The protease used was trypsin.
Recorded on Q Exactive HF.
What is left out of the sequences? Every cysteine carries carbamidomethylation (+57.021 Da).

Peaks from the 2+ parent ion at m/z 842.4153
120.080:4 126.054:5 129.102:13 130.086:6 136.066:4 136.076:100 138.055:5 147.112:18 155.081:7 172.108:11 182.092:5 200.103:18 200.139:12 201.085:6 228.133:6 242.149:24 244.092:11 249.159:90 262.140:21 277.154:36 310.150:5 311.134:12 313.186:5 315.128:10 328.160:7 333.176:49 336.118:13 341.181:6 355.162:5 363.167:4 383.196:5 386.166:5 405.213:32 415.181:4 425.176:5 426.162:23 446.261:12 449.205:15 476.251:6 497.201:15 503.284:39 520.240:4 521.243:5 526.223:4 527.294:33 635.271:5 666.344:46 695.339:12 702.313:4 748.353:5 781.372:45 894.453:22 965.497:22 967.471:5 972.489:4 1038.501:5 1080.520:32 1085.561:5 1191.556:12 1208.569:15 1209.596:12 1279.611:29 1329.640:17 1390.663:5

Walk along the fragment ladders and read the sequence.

Precursor at m/z 842.4153 and 2+, hence neutral mass 1682.816 Da.

y ions, from the C-terminus, starting at water plus a proton (19.018):
y1 147.112: +128.094 = K
y2 262.140: +115.028 = D
y3 333.176: +71.036 = A
y4 446.261: +113.085 = L/I
y5 503.284: +57.023 = G
y6 666.344: +163.060 = Y
y7 781.372: +115.028 = D
y8 894.453: +113.081 = L/I
y9 965.497: +71.044 = A
y10 1080.520: +115.023 = D
y11 1208.569: +128.049 = Q
y12 1279.611: +71.042 = A
Delta (MH+ - last y): 404.21 = a gap, not read here

b-ion series, N-terminus onward, starting at 1.007 (a proton):
b2 277.154: +276.147 = a gap, perhaps L/I + Y
b3 405.213: +128.059 = Q
b4 476.251: +71.038 = A

Result: <gap 276.147>QAQDALDYGLADK, incomplete where a mass is shown. Each L may be isoleucine.

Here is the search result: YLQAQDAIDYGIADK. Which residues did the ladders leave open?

The gap of 276.147 is YL, calculated 276.147.
Peptide mass: 1682.815 Da (calculated).

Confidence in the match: 0.99
Fragment ions: 147.112 (y1+); 262.140 (y2+); 333.176 (y3+); 446.261 (y4+); 503.284 (y5+); 666.344 (y6+); 781.372 (y7+); 894.453 (y8+); 965.497 (y9+); 1080.520 (y10+); 1208.569 (y11+); 1279.611 (y12+); 277.154 (b2+); 405.213 (b3+); 476.251 (b4+); 129.102 (y1-H2O+); 130.086 (y1-NH3+); 1191.556 (y11-NH3+); 1390.663 (y13-NH3+); 695.339 (y13-H2O++); 702.313 (b6-NH3+); 249.159 (a2+); 172.108 (internal QA-CO); 200.103 (internal QA); 242.149 (internal LQ); 244.092 (internal QD); 313.186 (internal LQA); 315.128 (internal AQD); 328.160 (internal QAQ); 336.118 (internal DYG); 386.166 (internal AQDA); 415.181 (internal DAID); 449.205 (internal IDYG); 136.076 (immonium Y)